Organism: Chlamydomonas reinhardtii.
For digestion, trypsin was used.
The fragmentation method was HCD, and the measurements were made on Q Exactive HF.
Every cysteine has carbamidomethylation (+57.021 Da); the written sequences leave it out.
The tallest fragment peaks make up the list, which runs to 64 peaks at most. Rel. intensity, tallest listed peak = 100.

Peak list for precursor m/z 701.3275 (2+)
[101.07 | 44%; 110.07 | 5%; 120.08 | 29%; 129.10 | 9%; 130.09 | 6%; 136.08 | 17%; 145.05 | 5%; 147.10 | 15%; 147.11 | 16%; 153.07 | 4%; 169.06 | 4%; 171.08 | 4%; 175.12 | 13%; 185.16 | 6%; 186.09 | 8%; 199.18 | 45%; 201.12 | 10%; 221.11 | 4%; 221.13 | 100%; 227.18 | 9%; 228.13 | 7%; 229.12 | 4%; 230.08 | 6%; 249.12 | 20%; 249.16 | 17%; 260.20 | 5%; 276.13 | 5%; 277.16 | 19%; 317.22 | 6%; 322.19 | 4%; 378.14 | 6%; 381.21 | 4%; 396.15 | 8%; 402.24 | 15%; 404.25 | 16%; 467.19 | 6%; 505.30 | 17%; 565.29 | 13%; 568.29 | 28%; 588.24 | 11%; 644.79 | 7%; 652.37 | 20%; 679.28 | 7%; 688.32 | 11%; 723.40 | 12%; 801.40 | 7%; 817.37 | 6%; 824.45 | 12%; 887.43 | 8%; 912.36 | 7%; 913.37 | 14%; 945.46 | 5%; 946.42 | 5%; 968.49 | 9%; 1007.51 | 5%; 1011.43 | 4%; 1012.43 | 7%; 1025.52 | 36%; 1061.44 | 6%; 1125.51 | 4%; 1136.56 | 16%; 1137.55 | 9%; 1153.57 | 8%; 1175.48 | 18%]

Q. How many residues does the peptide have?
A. It contains 11 residues.

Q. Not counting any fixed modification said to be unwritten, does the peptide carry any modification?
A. No.

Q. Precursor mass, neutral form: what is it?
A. 1400.640 Da, which is the difference m/z − 1.00728 multiplied by 2.

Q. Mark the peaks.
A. 175.12 y1 +R; 322.19 y2 +F; 565.29 y4 +GW; 817.37 y6 +DH; 946.42 y7 +E; 1061.44 y8 +D; 1175.48 y9 +N; 588.24 y9 2+; 644.79 y10 2+ +I; 227.18 b2 +LI; 199.18 a2; 110.07 imm(H); 120.08 imm(F)

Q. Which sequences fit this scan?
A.
  LINDEDHGWFR: strong
Probable co-eluting peptide: TFQGGSTAFTSGLK [z=2] - 147.11 y1; 249.12 b2; 260.20 y2; 317.22 y3; 404.25 y4; 505.30 y5; 652.37 y6; 723.40 y7; 824.45 y8; 1025.52 y11